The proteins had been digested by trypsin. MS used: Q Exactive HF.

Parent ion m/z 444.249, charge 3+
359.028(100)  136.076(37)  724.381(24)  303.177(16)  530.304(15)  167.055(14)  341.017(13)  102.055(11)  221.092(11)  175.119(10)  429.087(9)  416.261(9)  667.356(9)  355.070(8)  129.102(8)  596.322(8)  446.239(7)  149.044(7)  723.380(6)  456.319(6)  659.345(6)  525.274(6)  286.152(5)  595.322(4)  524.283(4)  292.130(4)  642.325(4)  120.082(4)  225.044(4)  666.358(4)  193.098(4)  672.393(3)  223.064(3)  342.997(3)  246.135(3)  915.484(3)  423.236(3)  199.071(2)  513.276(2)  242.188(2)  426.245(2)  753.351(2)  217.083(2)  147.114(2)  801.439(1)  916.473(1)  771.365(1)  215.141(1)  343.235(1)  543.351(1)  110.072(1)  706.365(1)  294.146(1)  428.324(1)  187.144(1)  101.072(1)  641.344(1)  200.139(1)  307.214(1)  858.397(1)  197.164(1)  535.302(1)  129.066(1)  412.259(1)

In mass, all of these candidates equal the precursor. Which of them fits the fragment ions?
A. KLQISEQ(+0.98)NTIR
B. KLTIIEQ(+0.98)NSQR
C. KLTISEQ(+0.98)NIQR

Answer: C
b and y ions matched in the spectrum: 2 for A, 5 for B and 12 for C.

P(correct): 0.99
Assigned peaks: 101.072 (imm Q); 102.055 (imm E); 175.119 (y1); 242.188 (b2); 286.152 (y2-NH3); 303.177 (y2); 343.235 (b3); 416.261 (y3); 428.324 (a4); 456.319 (b4); 513.276 (y4-NH3); 530.304 (y4); 543.351 (b5); 642.325 (y5-NH3); 659.345 (y5); 672.393 (b6); 771.365 (y6-NH3); 801.439 (b7); 858.397 (y7-NH3); 915.484 (b8)